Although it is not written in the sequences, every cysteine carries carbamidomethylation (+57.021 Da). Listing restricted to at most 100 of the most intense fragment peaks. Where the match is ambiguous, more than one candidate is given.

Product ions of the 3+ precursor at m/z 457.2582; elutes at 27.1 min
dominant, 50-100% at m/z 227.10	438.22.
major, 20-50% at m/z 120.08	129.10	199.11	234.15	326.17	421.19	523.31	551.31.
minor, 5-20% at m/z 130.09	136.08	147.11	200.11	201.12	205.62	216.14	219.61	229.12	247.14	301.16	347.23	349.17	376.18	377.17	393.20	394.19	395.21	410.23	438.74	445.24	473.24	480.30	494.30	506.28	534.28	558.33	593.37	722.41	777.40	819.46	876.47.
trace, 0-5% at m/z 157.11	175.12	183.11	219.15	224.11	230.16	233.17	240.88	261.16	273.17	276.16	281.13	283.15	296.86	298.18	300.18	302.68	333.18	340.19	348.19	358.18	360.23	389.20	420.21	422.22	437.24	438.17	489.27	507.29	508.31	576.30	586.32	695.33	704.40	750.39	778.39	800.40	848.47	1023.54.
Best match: [Carbamyl]-RTHLPEVFLSK
ID confidence: moderate, 80%
Lower-ranked matches: other (very weak, 20%)
Observed mass: 1368.753 Da
Labelled peaks: 120.08 -> imm F, 129.10 -> y1-H2O, 130.09 -> y1-NH3, 147.11 -> y1, 183.11 -> int. LS-H2O, 199.11 -> int. PE-CO, 200.11 -> b1, 201.12 -> int. LS, 216.14 -> y2-H2O, 219.15 -> int. VF-CO, 219.61 -> b3²⁺, 227.10 -> int. PE, 229.12 -> int. EV, 233.17 -> int. FL-CO, 234.15 -> y2, 247.14 -> int. VF, 261.16 -> int. FL, 273.17 -> a2, 276.16 -> b4²⁺, 283.15 -> b2-H2O, 301.16 -> b2, 326.17 -> int. PEV, 340.19 -> int. LPE, 347.23 -> y3, 348.19 -> int. FLS, 358.18 -> int. EVF-H2O, 360.23 -> int. VFL, 376.18 -> int. EVF, 389.20 -> b6²⁺, 410.23 -> a3, 420.21 -> b3-H2O, 421.19 -> b3-NH3, 438.22 -> b3, 438.74 -> b7²⁺, 473.24 -> int. PEVF, 494.30 -> y4, 523.31 -> a4, 534.28 -> b4-NH3, 551.31 -> b4, 593.37 -> y5, 704.40 -> y6-H2O, 722.41 -> y6, 777.40 -> b6, 819.46 -> y7, 848.47 -> a7, 876.47 -> b7, 1023.54 -> b8

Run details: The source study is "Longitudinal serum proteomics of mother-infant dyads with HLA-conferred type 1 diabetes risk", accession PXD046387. In terms of species, the sample is from Homo sapiens. Recorded for this sample: material: serum; clinical group: HLA-conferred type 1 diabetes risk; time: time of delivery. Protease for the digest: trypsin. Fragmentation was carried out by HCD, with Q Exactive HF as the instrument.